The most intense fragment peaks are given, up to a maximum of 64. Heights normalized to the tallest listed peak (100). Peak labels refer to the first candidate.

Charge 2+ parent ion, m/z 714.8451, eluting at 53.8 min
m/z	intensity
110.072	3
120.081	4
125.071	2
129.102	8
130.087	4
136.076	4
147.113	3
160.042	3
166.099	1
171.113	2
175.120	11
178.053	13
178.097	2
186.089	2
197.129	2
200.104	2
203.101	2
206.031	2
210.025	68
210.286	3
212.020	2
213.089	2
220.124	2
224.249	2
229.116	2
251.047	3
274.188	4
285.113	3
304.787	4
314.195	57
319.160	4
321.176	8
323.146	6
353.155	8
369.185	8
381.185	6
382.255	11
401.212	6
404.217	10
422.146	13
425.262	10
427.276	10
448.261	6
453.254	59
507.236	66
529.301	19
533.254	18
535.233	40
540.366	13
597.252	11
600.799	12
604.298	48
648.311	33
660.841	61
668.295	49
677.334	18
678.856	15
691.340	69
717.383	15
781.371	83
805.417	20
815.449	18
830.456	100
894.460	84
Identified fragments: 147.113 y1 +K, 321.176 y3 +SS, 597.252 y5 +EM(ox), 668.295 y6 +A, 781.371 y7 +L, 894.460 y8 +L, 422.146 b4, 535.233 b5 +L, 648.311 b6 +L, 129.102 y1-H2O, 130.087 y1-NH3, 404.217 y4-CH4SO, 533.254 y5-CH4SO, 604.298 y6-CH4SO, 830.456 y8-CH4SO, 677.334 y12-H2O^2+, 507.236 a5
Best match: GRGC(triox)LLLAEM(ox)SSK - 0.85; or something else - 0.15
Modified residues: trioxidation on C4 and oxidation on M10
Error: +0.6 ppm
Matched intensity: 51%
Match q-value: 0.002
From protein: Uridine 5'-monophosphate synthase (CHLRE_01g048950v5, A0A2K3E7W9)
Residues: 393-405
Protein's organism: Chlamydomonas reinhardtii
Residues whose order the peaks leave open: G1-C4, E9-M10

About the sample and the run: Species of origin: Chlamydomonas reinhardtii. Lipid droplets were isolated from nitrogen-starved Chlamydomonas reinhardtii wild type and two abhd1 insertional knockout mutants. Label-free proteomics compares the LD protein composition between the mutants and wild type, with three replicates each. Sample conditions: material: isolated lipid droplets; treatment: nitrogen starvation; genotype: abhd1-2 knockout. Proteolytic enzyme: trypsin. The data come from Q Exactive HF.